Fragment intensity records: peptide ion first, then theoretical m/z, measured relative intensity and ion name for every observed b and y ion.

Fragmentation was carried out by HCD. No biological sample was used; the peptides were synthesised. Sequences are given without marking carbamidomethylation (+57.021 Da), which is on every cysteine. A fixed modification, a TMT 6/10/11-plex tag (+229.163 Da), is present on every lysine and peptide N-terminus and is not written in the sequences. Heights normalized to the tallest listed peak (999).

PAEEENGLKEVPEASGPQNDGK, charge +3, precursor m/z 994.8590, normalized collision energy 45
376.276 250 y1
398.260 200 b2
433.297 999 y2
527.303 310 b3
548.324 170 y3
656.345 220 b4
662.367 160 y4
713.901 160 b9^2
778.422 280 b10^2
785.388 160 b5
790.426 40 y5
887.478 110 y6
899.431 180 b6
944.500 120 y7
956.452 220 b7
1031.532 90 y8
1069.536 190 b8
1102.569 50 y9
1328.664 80 y11

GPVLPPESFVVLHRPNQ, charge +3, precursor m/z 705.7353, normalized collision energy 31
147.076 20 y1
287.192 20 b1
326.170 70 y5^2
358.172 70 y3
382.712 60 y6^2
432.246 80 y7^2
481.780 50 y8^2
483.313 170 b3
514.273 140 y4
555.314 30 y9^2
596.397 999 b4
598.830 40 y10^2
651.332 330 y5
693.450 20 b5
711.878 30 y12^2
760.404 250 y13^2
764.416 240 y6
801.466 20 b13^2
863.485 280 y7
879.517 70 b14^2
919.545 50 b7
962.553 100 y8
1006.577 60 b8
1109.621 30 y9
1153.646 60 b9
1196.653 40 y10
1252.714 30 b10
1325.696 20 y11
1351.782 10 b11
1422.749 40 y12
1464.866 10 b12
1519.802 10 y13

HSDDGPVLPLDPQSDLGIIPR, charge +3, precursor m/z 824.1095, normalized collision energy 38
175.119 80 y1
272.172 200 y2
285.148 20 b3^2
342.661 20 b4^2
367.229 110 b1
371.172 240 b5^2
385.256 130 y3
419.698 999 b6^2
454.261 40 b2
469.232 210 b7^2
498.340 20 y4
499.785 10 y9^2
525.775 20 b8^2
548.311 150 y10^2
555.361 130 y5
569.288 120 b3
668.445 290 y6
684.315 320 b4
710.893 40 y13^2
741.336 509 b5
767.435 10 y14^2
783.472 60 y7
838.389 60 b6
870.504 190 y8
937.458 410 b7
998.563 70 y9
1050.542 300 b8
1052.550 30 y20^2
1095.616 799 y10
1210.643 110 y11
1323.727 50 y12
1375.706 40 b11
1420.779 160 y13

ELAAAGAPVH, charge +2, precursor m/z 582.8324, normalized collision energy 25
156.077 999 y1
255.145 30 y2
352.198 519 y3
359.213 40 b1
423.235 30 y4
472.297 20 b2
480.257 40 y5
543.334 40 b3
551.294 20 y6
614.371 60 b4
622.331 10 y7
685.408 70 b5
693.368 10 y8
742.430 110 b6
813.467 440 b7
910.520 20 b8
1009.588 250 b9

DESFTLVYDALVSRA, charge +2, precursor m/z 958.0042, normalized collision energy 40
246.156 70 y2
333.188 100 y3
345.197 460 b1
474.240 380 b2
545.341 390 y5
561.272 260 b3
616.378 999 y6
708.340 270 b4
731.405 100 y7
809.388 579 b5
894.468 190 y8
922.472 629 b6
993.536 120 y9
1021.540 300 b7
1106.620 100 y10
1207.668 110 y11
1299.631 160 b9
1370.668 70 b10
1441.769 100 y13
1570.811 50 y14

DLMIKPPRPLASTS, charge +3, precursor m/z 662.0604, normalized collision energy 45
104.052 30 immonium M
106.050 60 y1
207.098 120 y2
345.197 969 b1
458.281 609 b2
530.335 999 b5^2
575.304 80 y6
578.862 40 b6^2
589.322 739 b3
627.388 50 b7^2
641.888 40 y10^2
698.430 30 y11^2
702.406 320 b4
731.405 40 y7
753.965 30 b9^2
763.950 30 y12^2
820.492 60 y13^2
828.457 70 y8
925.510 400 y9
1059.664 40 b5
1282.768 30 y10
1395.852 20 y11

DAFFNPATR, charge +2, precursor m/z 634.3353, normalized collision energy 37
175.119 370 y1
276.167 50 y2
345.197 330 b1
347.204 10 y3
416.234 270 b2
444.257 230 y4
558.299 90 y5
563.303 649 b3
705.368 130 y6
710.371 509 b4
824.414 999 b5
852.436 160 y7
921.467 50 b6
923.473 759 y8
992.504 90 b7

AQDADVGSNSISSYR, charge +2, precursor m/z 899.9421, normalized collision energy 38
175.119 519 y1
301.207 609 b1
338.182 110 y2
425.214 110 y3
429.266 270 b2
512.246 130 y4
544.293 909 b3
615.330 150 b4
625.330 50 y5
712.362 260 y6
730.357 999 b5
826.405 40 y7
829.425 260 b6
886.447 130 b7
913.437 80 y8
970.459 220 y9
973.479 70 b8
1069.527 749 y10
1087.522 80 b9
1174.554 100 b10
1184.554 80 y11
1255.591 410 y12
1287.638 40 b11
1370.618 110 y13

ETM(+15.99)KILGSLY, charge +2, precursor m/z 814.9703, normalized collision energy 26
182.081 10 y1
359.213 90 b1
460.260 20 b2
539.323 140 b5^2
552.303 20 y5
595.865 470 b6^2
607.296 20 b3
624.375 170 b7^2
667.891 500 b8^2
724.433 999 b9^2
1022.645 30 y7
1077.638 40 b5
1270.728 60 y9

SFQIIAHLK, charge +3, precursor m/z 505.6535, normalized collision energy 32
313.713 620 y3^2
317.202 11 b1
349.232 230 y4^2
376.276 723 y1
462.316 11 y6^2
464.271 92 b2
489.360 999 y2
513.800 230 b7^2
570.342 69 b8^2
592.329 678 b3
626.419 562 y3
697.456 551 y4
705.413 941 b4
810.540 103 y5
818.497 356 b5
889.534 528 b6
923.624 11 y6
1026.593 11 b7

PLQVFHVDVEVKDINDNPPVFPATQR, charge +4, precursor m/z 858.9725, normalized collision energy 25
175.119 29 y1
286.661 29 y5^2
360.195 14 y6^2
458.256 29 y8^2
475.262 14 y4
476.284 442 b6^2
506.782 999 y9^2
525.819 357 b7^2
563.804 29 y10^2
568.366 29 b3
572.315 200 y5
583.332 257 b8^2
617.370 71 b12^3
632.866 157 b9^2
655.712 157 b13^3
667.434 71 b4
693.407 185 b14^3
697.388 171 b10^2
719.383 157 y6
723.722 57 y17^3
731.421 86 b15^3
746.922 71 b11^2
769.763 414 b16^3
807.777 899 b17^3
814.502 157 b5
818.452 57 y7
840.128 471 b18^3
872.479 14 b19^3
873.796 71 y21^3
905.502 128 b20^3
915.505 599 y8
925.551 43 b12^2
954.525 57 b21^3
971.023 86 y15^2
983.064 43 b13^2
1012.557 357 y9
1020.557 71 y16^2
1039.606 86 b14^2
1085.079 143 y17^2
1096.628 71 b15^2
1126.600 200 y10
1134.613 128 y18^2
1154.141 143 b16^2
1192.126 357 y19^2
1211.163 642 b17^2
1241.661 200 y20^2
1310.190 29 y21^2
1355.670 57 y12
1468.754 43 y13